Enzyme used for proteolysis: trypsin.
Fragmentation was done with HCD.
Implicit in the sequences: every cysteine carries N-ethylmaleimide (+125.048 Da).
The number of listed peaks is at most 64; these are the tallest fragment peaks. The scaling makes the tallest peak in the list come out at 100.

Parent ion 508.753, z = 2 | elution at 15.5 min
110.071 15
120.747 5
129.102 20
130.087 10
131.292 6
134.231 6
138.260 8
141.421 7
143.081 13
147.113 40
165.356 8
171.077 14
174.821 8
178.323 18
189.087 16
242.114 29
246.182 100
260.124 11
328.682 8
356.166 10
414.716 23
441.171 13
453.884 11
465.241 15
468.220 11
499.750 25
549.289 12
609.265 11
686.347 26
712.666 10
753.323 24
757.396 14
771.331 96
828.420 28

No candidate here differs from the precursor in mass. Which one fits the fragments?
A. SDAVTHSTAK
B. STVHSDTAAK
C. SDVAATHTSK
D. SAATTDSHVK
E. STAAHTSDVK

STAAHTSDVK, option E.

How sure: 99%
Identified fragments: y2 at 246.182, b8 at 771.331, y1 at 147.113, b3-H2O at 242.114, y8 at 828.420, y6 at 686.347, parent-H2O++ at 499.750, b8-H2O at 753.323, y8++ at 414.716, y1-H2O at 129.102, b2 at 189.087, imm(H) at 110.071, y9++ at 465.241, y7 at 757.396, b2-H2O at 171.077, internal-AA at 143.081, internal-HTSD at 441.171, y5 at 549.289, b3 at 260.124, b5 at 468.220, y1-NH3 at 130.087